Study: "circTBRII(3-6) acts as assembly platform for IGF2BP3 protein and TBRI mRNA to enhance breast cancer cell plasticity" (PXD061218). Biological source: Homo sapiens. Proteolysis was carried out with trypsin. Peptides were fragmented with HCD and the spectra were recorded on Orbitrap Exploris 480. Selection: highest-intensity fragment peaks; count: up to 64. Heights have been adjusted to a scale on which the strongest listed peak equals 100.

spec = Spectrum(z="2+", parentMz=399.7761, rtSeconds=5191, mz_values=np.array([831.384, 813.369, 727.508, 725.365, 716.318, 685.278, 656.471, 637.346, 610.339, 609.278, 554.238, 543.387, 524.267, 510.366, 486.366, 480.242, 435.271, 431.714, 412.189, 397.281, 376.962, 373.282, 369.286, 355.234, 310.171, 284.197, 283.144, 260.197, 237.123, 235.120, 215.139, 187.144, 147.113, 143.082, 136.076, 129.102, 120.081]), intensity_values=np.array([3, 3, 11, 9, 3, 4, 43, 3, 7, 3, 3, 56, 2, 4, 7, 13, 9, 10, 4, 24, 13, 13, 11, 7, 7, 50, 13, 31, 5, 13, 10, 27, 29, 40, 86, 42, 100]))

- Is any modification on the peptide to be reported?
  No, nothing to report.

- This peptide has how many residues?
  The peptide has 8 residues.

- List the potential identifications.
  AALGLILK (secure, 99%)

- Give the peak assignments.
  [(129.102, "y1-H2O+"), (143.082, "b2+"), (147.113, "y1+"), (260.197, "y2+"), (284.197, "LGL internal"), (355.234, "ALGL internal"), (373.282, "y3+"), (397.281, "LGLI internal"), (486.366, "y4+"), (543.387, "y5+"), (656.471, "y6+"), (727.508, "y7+")]

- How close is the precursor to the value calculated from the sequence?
  Referenced to the computed m/z of 399.7760, the error is +0.2 ppm.

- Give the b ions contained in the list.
  b2.